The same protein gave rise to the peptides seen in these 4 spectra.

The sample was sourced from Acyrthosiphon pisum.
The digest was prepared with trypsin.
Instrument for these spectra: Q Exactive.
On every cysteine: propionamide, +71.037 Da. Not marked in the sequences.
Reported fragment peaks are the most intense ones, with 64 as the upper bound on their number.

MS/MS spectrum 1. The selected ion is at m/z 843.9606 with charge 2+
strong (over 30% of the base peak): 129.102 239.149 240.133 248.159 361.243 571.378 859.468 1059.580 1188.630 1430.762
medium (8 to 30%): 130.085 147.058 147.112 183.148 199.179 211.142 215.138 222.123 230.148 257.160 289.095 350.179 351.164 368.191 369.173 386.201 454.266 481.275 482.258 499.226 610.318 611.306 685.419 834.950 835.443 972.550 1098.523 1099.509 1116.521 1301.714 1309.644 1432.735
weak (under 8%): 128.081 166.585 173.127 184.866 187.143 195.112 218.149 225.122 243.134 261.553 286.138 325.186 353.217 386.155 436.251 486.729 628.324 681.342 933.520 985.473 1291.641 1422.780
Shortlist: {"QKELESICNPIITK": 0.99}
Identified fragments:
129.102	y1-H2O
130.085	y1-NH3
147.112	y1
183.148	internal PI-CO
187.143	internal IT-CO
211.142	internal PI
215.138	internal IT
225.122	internal EL-H2O
230.148	y2-H2O
239.149	b2-H2O
240.133	b2-NH3
243.134	internal EL
248.159	y2
257.160	b2
289.095	internal CN
325.186	internal NPI
361.243	y3
368.191	b3-H2O
369.173	b3-NH3
386.201	b3
481.275	b4-H2O
482.258	b4-NH3
571.378	y5
610.318	b5-H2O
611.306	b5-NH3
628.324	b5
685.419	y6
834.950	p-H2O^2
835.443	p-NH3^2
859.468	y7
972.550	y8
1059.580	y9
1098.523	b9-H2O
1099.509	b9-NH3
1116.521	b9
1188.630	y10
1301.714	y11
1309.644	b11-NH3
1430.762	y12

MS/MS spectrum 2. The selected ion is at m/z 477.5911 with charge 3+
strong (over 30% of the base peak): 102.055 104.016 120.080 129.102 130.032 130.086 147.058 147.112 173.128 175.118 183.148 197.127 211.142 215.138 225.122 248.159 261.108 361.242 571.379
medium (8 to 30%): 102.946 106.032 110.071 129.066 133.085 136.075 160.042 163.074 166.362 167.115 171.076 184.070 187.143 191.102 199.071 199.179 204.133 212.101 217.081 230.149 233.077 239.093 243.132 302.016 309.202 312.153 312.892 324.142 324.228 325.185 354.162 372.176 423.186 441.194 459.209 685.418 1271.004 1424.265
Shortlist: {"ELESICNPIITK": 0.99}
Identified fragments:
102.055	a1
129.102	y1-H2O
130.086	y1-NH3
147.112	y1
215.138	a2
225.122	b2-H2O
230.149	y2-H2O
243.132	b2
248.159	y2
324.228	internal PII
325.185	internal NPI
354.162	b3-H2O
361.242	y3
372.176	b3
441.194	b4-H2O
459.209	b4
571.379	y5
685.418	y6

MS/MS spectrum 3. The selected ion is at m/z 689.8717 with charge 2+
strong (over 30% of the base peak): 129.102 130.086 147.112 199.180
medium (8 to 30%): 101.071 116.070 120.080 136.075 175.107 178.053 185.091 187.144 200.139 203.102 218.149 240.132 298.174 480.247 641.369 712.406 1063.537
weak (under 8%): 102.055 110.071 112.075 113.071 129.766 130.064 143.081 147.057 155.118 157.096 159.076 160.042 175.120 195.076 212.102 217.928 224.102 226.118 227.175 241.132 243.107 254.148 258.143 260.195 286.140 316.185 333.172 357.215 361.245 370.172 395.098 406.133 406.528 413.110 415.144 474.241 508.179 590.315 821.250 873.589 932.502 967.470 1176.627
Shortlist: {"TTIMDKVNDTIK": 0.90}
Identified fragments:
129.102	y1-H2O
130.086	y1-NH3
147.112	y1
175.107	a2
185.091	b2-H2O
203.102	b2
260.195	y2
298.174	b3-H2O
316.185	b3
361.245	y3
590.315	y5
932.502	y8
1063.537	y9
1176.627	y10

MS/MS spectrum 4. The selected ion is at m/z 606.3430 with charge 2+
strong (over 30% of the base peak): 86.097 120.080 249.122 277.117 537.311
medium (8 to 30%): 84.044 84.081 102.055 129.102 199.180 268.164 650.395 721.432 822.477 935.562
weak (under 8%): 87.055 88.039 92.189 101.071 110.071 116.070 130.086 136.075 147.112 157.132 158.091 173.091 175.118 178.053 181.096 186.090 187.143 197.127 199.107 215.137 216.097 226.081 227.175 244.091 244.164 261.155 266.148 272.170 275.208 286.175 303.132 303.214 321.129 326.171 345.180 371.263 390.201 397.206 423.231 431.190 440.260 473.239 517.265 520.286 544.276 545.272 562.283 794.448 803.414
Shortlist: {"FELTAIPPAPR": 0.99}
Identified fragments:
84.044	imm E-H2O
86.097	imm L/I
102.055	imm E
120.080	imm F
158.091	y1-NH3
173.091	internal TA
175.118	y1
187.143	internal LT-CO
197.127	internal LT-H2O
215.137	internal LT
249.122	a2
266.148	internal PPA
268.164	internal LTA-H2O
272.170	y2
277.117	b2
286.175	internal LTA
390.201	b3
423.231	y4-NH3
440.260	y4
473.239	b4-H2O
520.286	y5-NH3
537.311	y5
544.276	b5-H2O
562.283	b5
650.395	y6
721.432	y7
822.477	y8
935.562	y9

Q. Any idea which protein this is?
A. Heat shock 70 kDa protein cognate 4 (A0A8R2A5A3).

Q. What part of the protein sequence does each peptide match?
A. FELTAIPPAPR (460-470), TTIMDKVNDTIK (569-580), QKELESICNPIITK (597-610), ELESICNPIITK (599-610).

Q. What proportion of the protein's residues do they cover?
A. 37 of 661 amino acid residues (6%).